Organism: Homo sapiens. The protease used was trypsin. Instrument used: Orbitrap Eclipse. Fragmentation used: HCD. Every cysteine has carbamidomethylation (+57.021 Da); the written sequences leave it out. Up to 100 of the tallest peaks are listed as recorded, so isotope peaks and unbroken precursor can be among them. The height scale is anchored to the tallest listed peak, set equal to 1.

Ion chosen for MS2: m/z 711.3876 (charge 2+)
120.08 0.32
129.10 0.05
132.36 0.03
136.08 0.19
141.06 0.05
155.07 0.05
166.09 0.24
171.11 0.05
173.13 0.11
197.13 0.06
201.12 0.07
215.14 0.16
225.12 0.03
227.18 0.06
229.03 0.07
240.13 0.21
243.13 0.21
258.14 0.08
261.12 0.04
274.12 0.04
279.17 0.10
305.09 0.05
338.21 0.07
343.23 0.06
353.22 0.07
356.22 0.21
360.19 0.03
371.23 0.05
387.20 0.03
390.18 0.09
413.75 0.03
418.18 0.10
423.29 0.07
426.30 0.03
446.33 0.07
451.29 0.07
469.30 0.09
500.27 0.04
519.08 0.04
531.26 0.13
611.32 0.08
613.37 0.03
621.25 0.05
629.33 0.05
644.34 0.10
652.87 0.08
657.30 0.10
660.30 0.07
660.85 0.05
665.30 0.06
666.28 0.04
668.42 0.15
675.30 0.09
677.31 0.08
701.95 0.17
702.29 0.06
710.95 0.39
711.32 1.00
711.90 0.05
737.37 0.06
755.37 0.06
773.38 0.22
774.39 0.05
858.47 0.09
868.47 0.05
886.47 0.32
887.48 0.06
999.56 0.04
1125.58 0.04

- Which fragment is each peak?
  120.08 F immonium
886.47 b8
166.09 y1
773.38 b7
356.22 b3
243.13 b2
240.13 internal SGI-H2O
215.14 a2
173.13 internal SI-CO
418.18 internal ICSG
279.17 y2
469.30 b4
858.47 a8
611.32 b5-H2O
258.14 internal SGI
201.12 internal SI
451.29 b4-H2O
338.21 b3-H2O
227.18 internal LL
755.37 b7-H2O
887.48 b8 13C
868.47 b8-H2O
629.33 b5
305.09 internal CSG
371.23 internal SGIL
171.11 internal GI
999.56 b9
274.12 internal IC
1125.58 b11-H2O
225.12 b2-H2O
387.20 internal LIC

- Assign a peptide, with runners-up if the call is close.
  ELLICSGILGSIF
Posterior probability: 99%

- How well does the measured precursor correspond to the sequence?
  The calculated m/z equals 711.3891; accordingly, the error equals -2.1 ppm.